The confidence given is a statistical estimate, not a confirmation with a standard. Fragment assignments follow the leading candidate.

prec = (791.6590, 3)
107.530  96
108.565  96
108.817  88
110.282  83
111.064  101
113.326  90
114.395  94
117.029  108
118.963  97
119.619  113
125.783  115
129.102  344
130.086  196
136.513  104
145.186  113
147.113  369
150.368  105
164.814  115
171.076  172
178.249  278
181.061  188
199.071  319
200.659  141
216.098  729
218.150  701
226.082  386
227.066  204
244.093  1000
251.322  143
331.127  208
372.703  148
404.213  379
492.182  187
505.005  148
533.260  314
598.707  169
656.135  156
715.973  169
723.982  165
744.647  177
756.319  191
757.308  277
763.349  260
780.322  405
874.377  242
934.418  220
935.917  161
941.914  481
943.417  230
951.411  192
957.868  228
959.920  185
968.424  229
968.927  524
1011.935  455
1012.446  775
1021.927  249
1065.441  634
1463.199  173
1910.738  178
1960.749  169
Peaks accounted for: y1+ at 147.11, y2+ at 218.15, y4+ at 404.21, y5+ at 533.26, y7+ at 763.35, y16++ at 941.91, y17++ at 1021.93, y18++ at 1065.44, b2+ at 244.09, b3+ at 331.13, y1-H2O+ at 129.10, y1-NH3+ at 130.09, y8-NH3+ at 874.38, b2-H2O+ at 226.08, b2-NH3+ at 227.07, a2+ at 216.10
Best candidate: NESC[+57.0215]GGH[+15.9949]FREEYQTEEGEAK 35%
Neutral mass: 2371.955 Da

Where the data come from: The sample is from Prevotella intermedia ATCC 25611 = DSM 20706. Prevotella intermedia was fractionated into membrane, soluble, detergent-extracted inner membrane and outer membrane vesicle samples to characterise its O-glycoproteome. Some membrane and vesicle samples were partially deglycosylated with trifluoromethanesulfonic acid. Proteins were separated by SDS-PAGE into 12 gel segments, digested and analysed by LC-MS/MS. Experimental condition: strain: ATCC 25611. The digesting enzyme was trypsin. The peptides were measured on Orbitrap Fusion Lumos.